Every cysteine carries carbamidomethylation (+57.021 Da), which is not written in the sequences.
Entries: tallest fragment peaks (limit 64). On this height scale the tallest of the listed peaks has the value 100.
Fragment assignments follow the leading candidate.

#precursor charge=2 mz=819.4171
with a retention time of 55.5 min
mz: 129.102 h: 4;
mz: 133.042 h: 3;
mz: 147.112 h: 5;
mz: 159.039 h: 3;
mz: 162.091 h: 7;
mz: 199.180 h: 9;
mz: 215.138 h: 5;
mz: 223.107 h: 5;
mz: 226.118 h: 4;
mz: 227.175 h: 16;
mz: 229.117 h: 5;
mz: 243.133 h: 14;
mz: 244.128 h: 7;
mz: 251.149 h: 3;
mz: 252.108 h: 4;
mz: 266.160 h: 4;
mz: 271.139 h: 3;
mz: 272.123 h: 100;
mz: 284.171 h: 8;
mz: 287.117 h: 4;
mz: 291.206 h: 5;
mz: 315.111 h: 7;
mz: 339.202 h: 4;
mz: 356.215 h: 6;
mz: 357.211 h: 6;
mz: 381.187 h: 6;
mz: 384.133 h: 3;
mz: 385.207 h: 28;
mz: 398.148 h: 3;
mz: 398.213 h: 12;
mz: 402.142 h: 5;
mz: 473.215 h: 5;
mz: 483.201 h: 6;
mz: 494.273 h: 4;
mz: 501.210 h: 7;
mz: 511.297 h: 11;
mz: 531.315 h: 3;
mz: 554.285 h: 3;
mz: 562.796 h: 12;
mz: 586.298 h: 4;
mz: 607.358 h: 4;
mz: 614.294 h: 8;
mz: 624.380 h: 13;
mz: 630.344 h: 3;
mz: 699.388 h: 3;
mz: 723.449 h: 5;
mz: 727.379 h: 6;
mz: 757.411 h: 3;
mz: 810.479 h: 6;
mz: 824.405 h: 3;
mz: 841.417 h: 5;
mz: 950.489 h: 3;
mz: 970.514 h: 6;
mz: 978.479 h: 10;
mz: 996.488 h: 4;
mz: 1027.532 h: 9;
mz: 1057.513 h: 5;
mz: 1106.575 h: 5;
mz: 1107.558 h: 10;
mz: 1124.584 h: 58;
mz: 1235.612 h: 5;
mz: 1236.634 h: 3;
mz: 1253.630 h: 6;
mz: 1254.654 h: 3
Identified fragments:
ion	m/z
y1 +K	147.112
y2 +H	284.171
y3 +N	398.213
y4 +L	511.297
y5 +L	624.380
y6 +V	723.449
y7 +S	810.479
y8 +C	970.514
y9 +G	1027.532
y10 +P	1124.584
y10²⁺	562.796
y11 +E	1253.630
b1 +[+43.0058]-D	159.039
b2 +L	272.123
b3 +L	385.207
y1-H2O	129.102
y2-H2O	266.160
y3-NH3	381.187
y4-NH3	494.273
y5-NH3	607.358
y10-H2O	1106.575
y10-NH3	1107.558
y10-NH3²⁺	554.285
y11-H2O	1235.612
a2	244.128
a3	357.211
int(LL-CO)	199.180
int(LE-CO)	215.138
int(LL)	227.175
int(LE)	243.133
int(NH)	252.108
int(PGC)	315.111
int(LLE)	356.215
int(PGCS)	402.142
int(PGCSV)	501.210
int(PGCSVL)	614.294
imm C(cam)	133.042
Rank 1: [+43.0058]-DLLEPGCSVLLNHK - confident, 99%
Modified residues: carbamylation on the N-terminus
Chemical formula: C70H116N20O23S
Mass error: -2.8 ppm
Explained intensity: 79%
From protein: 26S proteasome regulatory subunit 4 (PSMC1, P62191)
Residues: 142-155
Species: Homo sapiens
Order not fixed by the main ion series: none

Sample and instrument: The sample was sourced from Homo sapiens. Recorded for this sample: clinical group: histologically normal; time: adult; material: monocytes; extract: basic reversed-phase peptide fractionation; method: basic reversed-phase fractionation, LTQ Orbitrap Elite; fraction: 13. Digestion of the proteins employed trypsin. Fragmentation was done with HCD.